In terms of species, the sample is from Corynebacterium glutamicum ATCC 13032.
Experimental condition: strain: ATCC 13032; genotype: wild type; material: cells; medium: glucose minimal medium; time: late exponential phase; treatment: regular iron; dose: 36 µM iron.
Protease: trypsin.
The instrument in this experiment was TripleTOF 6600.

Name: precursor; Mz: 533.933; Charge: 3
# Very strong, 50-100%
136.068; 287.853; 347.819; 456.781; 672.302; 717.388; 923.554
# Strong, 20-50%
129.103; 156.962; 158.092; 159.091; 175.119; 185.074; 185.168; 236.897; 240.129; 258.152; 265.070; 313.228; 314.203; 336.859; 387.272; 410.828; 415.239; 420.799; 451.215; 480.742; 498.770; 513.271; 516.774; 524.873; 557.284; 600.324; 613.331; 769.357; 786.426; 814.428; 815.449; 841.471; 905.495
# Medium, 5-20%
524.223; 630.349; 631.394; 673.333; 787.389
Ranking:
- RGQTNDNPSQDLVR (99%)
Calculated monoisotopic mass: 1598.7761 Da
Matched intensity: 25%
Cleavages seen: 7 of 13
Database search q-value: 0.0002
Organism: Corynebacterium glutamicum
Fragment annotation:
ion	m/z
y1-NH3	158.092
y1	175.119
y3	387.272
b5	557.284
y5-NH3	613.331
y5	630.349
b6	672.302
y6	717.388
y7	814.428